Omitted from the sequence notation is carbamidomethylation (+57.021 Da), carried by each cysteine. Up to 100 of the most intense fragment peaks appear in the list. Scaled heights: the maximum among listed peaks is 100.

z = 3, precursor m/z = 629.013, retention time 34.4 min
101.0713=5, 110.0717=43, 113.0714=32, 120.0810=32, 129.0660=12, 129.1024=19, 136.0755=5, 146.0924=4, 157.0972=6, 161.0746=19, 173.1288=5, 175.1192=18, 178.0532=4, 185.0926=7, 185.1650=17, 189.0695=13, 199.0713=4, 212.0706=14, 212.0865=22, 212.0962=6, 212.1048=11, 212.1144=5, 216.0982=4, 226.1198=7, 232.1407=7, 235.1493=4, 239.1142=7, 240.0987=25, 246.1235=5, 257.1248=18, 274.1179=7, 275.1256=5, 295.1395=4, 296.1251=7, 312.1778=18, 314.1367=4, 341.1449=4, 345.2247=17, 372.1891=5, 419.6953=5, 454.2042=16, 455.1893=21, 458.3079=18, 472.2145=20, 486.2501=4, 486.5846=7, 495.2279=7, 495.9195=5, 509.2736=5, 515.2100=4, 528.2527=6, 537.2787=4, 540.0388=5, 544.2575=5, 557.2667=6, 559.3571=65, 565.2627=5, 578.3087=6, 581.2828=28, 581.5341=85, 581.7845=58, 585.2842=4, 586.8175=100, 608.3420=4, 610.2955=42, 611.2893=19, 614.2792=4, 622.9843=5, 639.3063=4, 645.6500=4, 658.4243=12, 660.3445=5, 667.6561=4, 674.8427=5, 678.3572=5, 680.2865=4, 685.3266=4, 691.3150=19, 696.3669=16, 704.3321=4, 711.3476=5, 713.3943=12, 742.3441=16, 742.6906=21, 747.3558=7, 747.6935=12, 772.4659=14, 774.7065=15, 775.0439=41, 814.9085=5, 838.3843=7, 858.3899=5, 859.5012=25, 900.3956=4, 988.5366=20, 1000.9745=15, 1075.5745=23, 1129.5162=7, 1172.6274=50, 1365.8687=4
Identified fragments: y1 +R 175.1192; y2 +G 232.1407; y3 +L 345.2247; y4 +I 458.3079; y5 +T 559.3571; y6 +V 658.4243; y7 +N 772.4659; y8 +S 859.5012; y9 +E 988.5366; y10 +S 1075.5745; y11 +P 1172.6274; y11^2+ 586.8175; y11-NH3^2+ 578.3087; internal PSE-H2O 296.1251; internal PSE 314.1367; internal PSESN 515.2100; internal PSESNV 614.2792
Proposed peptide: DIDKIKPSESNVTILGR 90%
Explained intensity: 28% | Bond coverage: 11 of 16 | Species: Homo sapiens

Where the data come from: Sample species: Homo sapiens. Sample details: strain: U2OS; material: cells; method: Q Exactive HF; fraction: F4. The peptide ions were fragmented by HCD.